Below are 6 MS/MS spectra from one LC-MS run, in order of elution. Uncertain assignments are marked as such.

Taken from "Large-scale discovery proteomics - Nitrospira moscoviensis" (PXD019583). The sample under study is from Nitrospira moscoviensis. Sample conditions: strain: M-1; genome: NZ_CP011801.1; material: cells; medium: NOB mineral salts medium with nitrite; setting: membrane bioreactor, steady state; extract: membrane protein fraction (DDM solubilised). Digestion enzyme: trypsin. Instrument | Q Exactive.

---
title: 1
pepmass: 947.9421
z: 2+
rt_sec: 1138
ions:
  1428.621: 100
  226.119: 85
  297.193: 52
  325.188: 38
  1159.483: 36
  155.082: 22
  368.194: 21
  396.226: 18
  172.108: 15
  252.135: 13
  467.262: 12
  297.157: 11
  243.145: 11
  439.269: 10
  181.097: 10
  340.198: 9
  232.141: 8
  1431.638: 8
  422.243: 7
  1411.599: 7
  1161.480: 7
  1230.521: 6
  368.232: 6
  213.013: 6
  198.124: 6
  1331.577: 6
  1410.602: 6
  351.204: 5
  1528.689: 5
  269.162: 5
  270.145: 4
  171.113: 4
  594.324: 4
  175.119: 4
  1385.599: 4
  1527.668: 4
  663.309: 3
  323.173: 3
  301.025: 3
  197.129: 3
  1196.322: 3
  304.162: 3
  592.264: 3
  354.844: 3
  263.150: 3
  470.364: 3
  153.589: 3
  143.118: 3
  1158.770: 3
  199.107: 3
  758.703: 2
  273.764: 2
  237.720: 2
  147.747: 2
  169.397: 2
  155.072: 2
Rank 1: AAPGAVPTAPD(-18.01)GMNASGSEGR (75%)
Interpreted peaks: 175.12 is y(1), 232.14 is y(2), 592.26 is y(6), 663.31 is y(7), 1159.48 is y(12), 1230.52 is y(13), 1331.58 is y(14), 1428.62 is y(15), 297.16 is b(4), 368.19 is b(5), 467.26 is b(6), 1410.60 is y(15)-H2O, 1411.60 is y(15)-NH3, 269.16 is a(4), 340.20 is a(5), 439.27 is a(6), 226.12 is int. APG, 252.14 is int. PTA-H2O, 270.15 is int. PTA, 325.19 is int. PGAV, 422.24 is int. PGAVP

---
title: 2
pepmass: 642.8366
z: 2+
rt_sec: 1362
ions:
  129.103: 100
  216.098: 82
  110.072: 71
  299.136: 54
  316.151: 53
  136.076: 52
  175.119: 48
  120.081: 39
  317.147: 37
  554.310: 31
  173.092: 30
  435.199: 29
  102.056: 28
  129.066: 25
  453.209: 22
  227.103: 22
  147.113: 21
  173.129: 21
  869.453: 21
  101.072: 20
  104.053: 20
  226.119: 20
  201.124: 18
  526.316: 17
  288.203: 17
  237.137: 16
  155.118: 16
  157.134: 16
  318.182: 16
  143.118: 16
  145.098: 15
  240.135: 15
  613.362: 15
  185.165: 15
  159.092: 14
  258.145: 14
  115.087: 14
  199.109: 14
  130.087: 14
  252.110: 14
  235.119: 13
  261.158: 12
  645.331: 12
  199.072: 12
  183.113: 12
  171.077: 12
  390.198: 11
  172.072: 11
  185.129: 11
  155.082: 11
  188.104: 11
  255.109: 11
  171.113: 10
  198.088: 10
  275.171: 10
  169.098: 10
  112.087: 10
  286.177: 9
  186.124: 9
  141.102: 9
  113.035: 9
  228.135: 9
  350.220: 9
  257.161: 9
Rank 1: TNTVGFIVHPEA (80%)
Interpreted peaks: 316.15 is y(3), 453.21 is y(4), 869.45 is y(8), 216.10 is b(2), 317.15 is b(3), 435.20 is y(4)-H2O, 198.09 is b(2)-H2O, 199.07 is b(2)-NH3, 299.14 is b(3)-H2O, 188.10 is a(2), 240.14 is int. TVG-H2O, 258.15 is int. TVG, 318.18 is int. GFI, 350.22 is int. IVH, 102.06 is imm. E, 110.07 is imm. H, 120.08 is imm. F

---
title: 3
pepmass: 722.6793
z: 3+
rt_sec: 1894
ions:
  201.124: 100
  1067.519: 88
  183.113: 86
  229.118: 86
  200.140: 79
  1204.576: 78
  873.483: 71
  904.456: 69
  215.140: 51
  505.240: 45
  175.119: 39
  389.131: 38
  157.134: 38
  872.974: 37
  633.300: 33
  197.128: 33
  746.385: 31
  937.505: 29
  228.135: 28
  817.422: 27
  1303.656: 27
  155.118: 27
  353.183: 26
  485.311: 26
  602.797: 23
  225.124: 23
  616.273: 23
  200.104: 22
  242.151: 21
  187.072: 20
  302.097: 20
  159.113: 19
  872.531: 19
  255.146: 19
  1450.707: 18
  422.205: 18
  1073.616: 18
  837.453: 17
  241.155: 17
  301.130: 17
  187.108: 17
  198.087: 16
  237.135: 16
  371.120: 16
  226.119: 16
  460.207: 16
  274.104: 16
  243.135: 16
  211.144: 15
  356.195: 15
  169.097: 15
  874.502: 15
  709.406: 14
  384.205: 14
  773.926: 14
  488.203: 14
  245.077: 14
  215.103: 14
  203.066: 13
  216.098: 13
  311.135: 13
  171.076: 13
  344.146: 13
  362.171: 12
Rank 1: LDSGEDVFVHYSALQGD(-18.01)GFK (85%)
Bonds covered: 10 of 19
Interpreted peaks: 505.24 is y(5), 633.30 is y(6), 746.39 is y(7), 817.42 is y(8), 904.46 is y(9), 1067.52 is y(10), 1204.58 is y(11), 602.80 is y(11)²⁺, 1303.66 is y(12), 1450.71 is y(13), 229.12 is b(2), 216.10 is y(4)-NH3²⁺, 616.27 is y(6)-NH3, 201.12 is a(2), 274.10 is int. SGE, 302.10 is int. GED, 344.15 is int. EDV, 362.17 is int. DVF, 384.21 is int. FVH, 389.13 is int. DSGE

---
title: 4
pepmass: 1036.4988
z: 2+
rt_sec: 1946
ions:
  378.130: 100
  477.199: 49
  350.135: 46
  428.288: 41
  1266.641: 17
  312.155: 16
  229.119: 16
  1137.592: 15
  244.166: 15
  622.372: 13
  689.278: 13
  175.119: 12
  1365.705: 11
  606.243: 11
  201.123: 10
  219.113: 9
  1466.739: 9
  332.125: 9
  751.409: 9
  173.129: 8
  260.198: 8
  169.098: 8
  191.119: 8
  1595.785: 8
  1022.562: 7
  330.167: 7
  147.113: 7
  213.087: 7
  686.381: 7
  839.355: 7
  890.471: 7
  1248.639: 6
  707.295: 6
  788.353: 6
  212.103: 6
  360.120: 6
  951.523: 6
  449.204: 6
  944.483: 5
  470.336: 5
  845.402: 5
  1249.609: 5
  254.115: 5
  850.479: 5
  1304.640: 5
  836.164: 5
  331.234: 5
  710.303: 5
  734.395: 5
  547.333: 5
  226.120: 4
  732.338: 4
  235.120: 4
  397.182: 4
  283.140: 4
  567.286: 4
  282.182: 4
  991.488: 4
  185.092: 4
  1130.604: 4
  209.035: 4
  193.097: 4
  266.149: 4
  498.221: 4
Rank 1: (+27.99)-EGYVETVEDATVEGHPALK (90%)
Bonds covered: 15 of 18
Interpreted peaks: 147.11 is y(1), 260.20 is y(2), 331.23 is y(3), 428.29 is y(4), 622.37 is y(6), 751.41 is y(7), 850.48 is y(8), 951.52 is y(9), 1022.56 is y(10), 1137.59 is y(11), 1266.64 is y(12), 1365.71 is y(13), 1466.74 is y(14), 1595.79 is y(15), 378.13 is b(3), 477.20 is b(4), 606.24 is b(5), 707.30 is b(6), 734.40 is y(7)-NH3, 1248.64 is y(12)-H2O, 1249.61 is y(12)-NH3, 360.12 is b(3)-H2O, 689.28 is b(6)-H2O, 788.35 is b(7)-H2O, 350.14 is a(3), 449.20 is a(4), 169.10 is int. PA, 173.13 is int. TV-CO, 201.12 is int. TV, 229.12 is int. VE, 235.12 is int. HP, 282.18 is int. PAL, 312.16 is int. VET-H2O, 330.17 is int. VET

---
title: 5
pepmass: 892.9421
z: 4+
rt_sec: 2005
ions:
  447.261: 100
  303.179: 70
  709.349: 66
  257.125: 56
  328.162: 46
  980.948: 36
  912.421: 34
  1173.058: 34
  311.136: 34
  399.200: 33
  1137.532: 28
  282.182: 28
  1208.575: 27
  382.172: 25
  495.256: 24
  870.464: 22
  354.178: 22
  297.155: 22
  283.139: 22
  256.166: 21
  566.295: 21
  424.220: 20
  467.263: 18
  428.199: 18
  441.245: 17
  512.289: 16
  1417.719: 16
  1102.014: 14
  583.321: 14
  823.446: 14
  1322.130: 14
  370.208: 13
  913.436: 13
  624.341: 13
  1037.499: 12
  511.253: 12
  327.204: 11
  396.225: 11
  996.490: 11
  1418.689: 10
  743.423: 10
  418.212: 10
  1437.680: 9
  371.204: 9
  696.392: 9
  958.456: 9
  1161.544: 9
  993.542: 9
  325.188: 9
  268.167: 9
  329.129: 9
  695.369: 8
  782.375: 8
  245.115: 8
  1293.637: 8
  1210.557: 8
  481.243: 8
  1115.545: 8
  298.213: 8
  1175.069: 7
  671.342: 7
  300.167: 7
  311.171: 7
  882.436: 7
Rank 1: AANAALALTEGGLAAAEIHGYADTRPVMANT(+27.99)TDAGR (30%); or AANAALALTEGGLAAAEIHGYADT(+27.99)RPVMANTTDAGR (30%); or AANAALALTEGGLAAAEIHGYADTRPVMANTT(+27.99)DAGR (30%)
Interpreted peaks under the best match: 303.18 is y(3), 418.21 is y(4), 709.35 is y(13)²⁺, 912.42 is y(17)²⁺, 980.95 is y(18)²⁺, 1037.50 is y(19)²⁺, 1102.01 is y(20)²⁺, 1137.53 is y(21)²⁺, 1173.06 is y(22)²⁺, 782.38 is y(22)³⁺, 1208.58 is y(23)²⁺, 1293.64 is y(25)²⁺, 1322.13 is y(26)²⁺, 958.46 is y(28)³⁺, 257.13 is b(3), 328.16 is b(4), 399.20 is b(5), 512.29 is b(6), 583.32 is b(7), 311.14 is b(4)-NH3, 382.17 is b(5)-NH3, 495.26 is b(6)-NH3, 566.30 is b(7)-NH3, 300.17 is a(4), 371.20 is a(5), 256.17 is int. AAL, 298.21 is int. LAL, 327.20 is int. AALA, 370.21 is int. NAAL

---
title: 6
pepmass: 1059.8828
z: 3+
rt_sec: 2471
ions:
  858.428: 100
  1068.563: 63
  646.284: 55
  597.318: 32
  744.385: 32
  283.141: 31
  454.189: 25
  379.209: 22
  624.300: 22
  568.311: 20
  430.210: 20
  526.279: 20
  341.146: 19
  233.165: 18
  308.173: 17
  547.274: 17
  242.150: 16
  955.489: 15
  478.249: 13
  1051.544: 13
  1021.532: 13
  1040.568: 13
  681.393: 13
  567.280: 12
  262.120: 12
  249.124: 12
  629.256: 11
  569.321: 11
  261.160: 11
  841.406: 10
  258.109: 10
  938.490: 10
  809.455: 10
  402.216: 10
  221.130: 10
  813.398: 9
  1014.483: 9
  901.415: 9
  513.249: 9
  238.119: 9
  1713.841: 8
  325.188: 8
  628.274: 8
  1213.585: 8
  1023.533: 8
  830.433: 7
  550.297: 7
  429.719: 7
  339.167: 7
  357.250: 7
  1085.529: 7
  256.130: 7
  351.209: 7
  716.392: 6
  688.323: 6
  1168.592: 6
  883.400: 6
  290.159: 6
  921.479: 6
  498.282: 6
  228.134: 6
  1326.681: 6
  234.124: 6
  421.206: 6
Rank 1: GLHAFAFNPIPANFTDPGTIAQLQETFIF (90%)
Bonds covered: 9 of 28
Interpreted peaks: 308.17 is b(3), 379.21 is b(4), 526.28 is b(5), 597.32 is b(6), 744.39 is b(7), 858.43 is b(8), 429.72 is b(8)²⁺, 955.49 is b(9), 478.25 is b(9)²⁺, 1068.56 is b(10), 1713.84 is b(16), 261.16 is y(2)-H2O, 290.16 is b(3)-H2O, 841.41 is b(8)-NH3, 421.21 is b(8)-NH3²⁺, 1051.54 is b(10)-NH3, 498.28 is a(5), 569.32 is a(6), 716.39 is a(7), 830.43 is a(8), 1040.57 is a(10), 238.12 is int. PGT-H2O, 256.13 is int. PGT, 283.14 is int. PAN, 325.19 is int. NPI, 430.21 is int. AFNP, 568.31 is int. PGTIAQ, 646.28 is int. PANFTD